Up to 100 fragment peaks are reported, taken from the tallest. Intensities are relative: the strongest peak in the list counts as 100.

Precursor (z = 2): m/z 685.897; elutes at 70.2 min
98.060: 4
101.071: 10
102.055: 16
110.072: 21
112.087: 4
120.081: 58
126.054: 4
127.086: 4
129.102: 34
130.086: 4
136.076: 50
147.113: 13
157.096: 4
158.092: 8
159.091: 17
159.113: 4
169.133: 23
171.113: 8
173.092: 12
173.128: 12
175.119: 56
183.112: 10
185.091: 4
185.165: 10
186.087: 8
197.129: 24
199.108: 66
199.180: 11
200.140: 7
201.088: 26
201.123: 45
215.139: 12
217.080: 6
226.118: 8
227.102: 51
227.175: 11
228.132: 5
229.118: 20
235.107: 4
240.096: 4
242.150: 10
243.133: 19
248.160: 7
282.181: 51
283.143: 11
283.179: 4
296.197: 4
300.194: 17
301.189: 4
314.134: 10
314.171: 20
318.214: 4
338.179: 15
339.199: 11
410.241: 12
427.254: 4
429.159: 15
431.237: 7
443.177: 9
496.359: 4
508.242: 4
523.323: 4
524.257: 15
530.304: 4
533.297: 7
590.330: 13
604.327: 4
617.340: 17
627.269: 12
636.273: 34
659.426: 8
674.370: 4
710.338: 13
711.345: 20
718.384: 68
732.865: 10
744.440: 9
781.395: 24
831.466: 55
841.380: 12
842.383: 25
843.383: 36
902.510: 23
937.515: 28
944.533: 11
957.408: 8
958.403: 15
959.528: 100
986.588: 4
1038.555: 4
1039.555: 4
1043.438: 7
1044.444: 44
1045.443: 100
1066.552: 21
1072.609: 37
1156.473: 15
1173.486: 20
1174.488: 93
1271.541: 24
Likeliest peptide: AELLLLNAGVETK
P(correct): 0.90
Mods: none | Calculated monoisotopic mass: 1369.7817 Da | Cleavages seen: 9 of 12 | Species: Dreissena polymorpha | Neutral mass: 1369.779 Da | Order taken from the database: A1-E2, G9-E11
Annotation: imm E 102.055, y1-H2O 129.102, y1-NH3 130.086, y1 147.113, a2 173.092, b2 201.088, y2 248.160, b3 314.171, b4 427.254, y5 533.297, y6 604.327, y7 718.384, y8 831.466, y9 944.533

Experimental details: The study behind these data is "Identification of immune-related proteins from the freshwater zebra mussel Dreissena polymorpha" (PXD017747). Species: Dreissena polymorpha. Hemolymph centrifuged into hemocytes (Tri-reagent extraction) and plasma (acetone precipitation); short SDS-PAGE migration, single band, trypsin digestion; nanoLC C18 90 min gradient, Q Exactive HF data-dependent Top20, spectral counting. Protein cleavage by trypsin. Spectra were acquired on Q Exactive HF.